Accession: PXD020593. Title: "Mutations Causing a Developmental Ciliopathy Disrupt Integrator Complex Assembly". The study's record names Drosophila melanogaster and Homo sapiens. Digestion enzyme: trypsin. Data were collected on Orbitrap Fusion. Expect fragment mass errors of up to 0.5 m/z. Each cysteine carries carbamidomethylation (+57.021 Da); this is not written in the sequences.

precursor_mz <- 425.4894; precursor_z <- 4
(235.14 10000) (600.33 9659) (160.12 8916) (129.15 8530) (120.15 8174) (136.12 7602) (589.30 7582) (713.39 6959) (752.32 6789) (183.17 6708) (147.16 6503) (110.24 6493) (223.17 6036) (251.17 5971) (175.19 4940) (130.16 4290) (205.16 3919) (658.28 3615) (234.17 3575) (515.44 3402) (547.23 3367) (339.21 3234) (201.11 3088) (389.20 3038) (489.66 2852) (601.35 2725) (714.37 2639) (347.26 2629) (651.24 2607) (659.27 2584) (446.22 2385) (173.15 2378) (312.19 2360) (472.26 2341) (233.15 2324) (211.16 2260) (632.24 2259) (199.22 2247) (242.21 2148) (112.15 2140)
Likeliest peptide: MTPIQVPHHPTIISK
How sure: very likely, 90%
Modified residues: none; Cleavages seen: 6 of 14; Residues the ladder does not order: M1-T2, P3-V6, P7-H9, P10-I12
Peak identities:
(235.14 10000)[?] (600.33 9659)[?] (160.12 8916)[?] (129.15 8530)[y1-H2O] (120.15 8174)[?] (136.12 7602)[?] (589.30 7582)[?] (713.39 6959)[?] (752.32 6789)[?] (183.17 6708)[?] (147.16 6503)[y1] (110.24 6493)[immonium H] (223.17 6036)[?] (251.17 5971)[?] (175.19 4940)[?] (130.16 4290)[?] (205.16 3919)[a2] (658.28 3615)[y6] (234.17 3575)[y2] (515.44 3402)[y9^2] (547.23 3367)[?] (339.21 3234)[?] (201.11 3088)[?] (389.20 3038)[?] (489.66 2852)[b13^3 or y13^3] (601.35 2725)[?] (714.37 2639)[?] (347.26 2629)[y3] (651.24 2607)[?] (659.27 2584)[?] (446.22 2385)[?] (173.15 2378)[?] (312.19 2360)[b3-H2O] (472.26 2341)[?] (233.15 2324)[b2] (211.16 2260)[?] (632.24 2259)[?] (199.22 2247)[?] (242.21 2148)[?] (112.15 2140)[?]